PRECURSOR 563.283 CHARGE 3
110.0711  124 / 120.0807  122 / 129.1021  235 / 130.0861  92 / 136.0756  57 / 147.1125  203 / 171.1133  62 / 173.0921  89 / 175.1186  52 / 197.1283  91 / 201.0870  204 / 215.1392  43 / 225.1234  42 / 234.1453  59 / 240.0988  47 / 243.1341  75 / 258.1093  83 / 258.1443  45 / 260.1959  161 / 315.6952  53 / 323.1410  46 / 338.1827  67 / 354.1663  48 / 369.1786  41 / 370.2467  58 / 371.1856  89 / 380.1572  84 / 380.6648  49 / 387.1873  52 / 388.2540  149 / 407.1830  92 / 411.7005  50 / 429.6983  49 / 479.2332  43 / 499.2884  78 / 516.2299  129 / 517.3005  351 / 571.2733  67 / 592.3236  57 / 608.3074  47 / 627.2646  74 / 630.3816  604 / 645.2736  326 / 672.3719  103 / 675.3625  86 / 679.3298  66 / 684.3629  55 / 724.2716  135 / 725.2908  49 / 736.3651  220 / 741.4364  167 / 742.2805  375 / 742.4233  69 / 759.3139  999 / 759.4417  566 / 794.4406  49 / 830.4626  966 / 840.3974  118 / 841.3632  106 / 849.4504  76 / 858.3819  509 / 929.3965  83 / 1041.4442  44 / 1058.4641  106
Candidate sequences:
1) KEEEENVAELEQLK [0.99]
Share of listed intensity explained: 69% | Bonds covered: 11 of 13 | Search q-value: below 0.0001 | Observed mass: 1686.827 Da | Order not shown by the fragments: K1-E2, A8-E9
Fragment assignments: 147.11 = y1, 260.20 = y2, 388.25 = y3, 517.30 = y4, 630.38 = y5, 315.70 = y5++, 830.46 = y7, 258.14 = b2, 387.19 = b3, 516.23 = b4, 645.27 = b5, 323.14 = b5++, 759.31 = b6, 380.16 = b6++, 858.38 = b7, 429.70 = b7++, 1058.46 = b9, 129.10 = y1-H2O, 130.09 = y1-NH3, 370.25 = y3-H2O, 499.29 = y4-H2O, 369.18 = b3-H2O, 627.26 = b5-H2O, 742.28 = b6-NH3, 841.36 = b7-NH3, 1041.44 = b9-NH3, 171.11 = internal VA, 173.09 = internal AE-CO, 201.09 = internal AE, 215.14 = internal EL-CO, 225.12 = internal EL-H2O, 240.10 = internal EQ-H2O, 243.13 = internal EL, 258.11 = internal EQ

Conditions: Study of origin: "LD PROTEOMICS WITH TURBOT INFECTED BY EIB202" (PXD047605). Species of origin: Scophthalmus maximus. Experimental condition: material: liver lipid droplets; time: 48 hours post-injection; treatment: PBS injection (control). Protease used: trypsin. Precursors were fragmented using HCD; instrument: Q Exactive HF.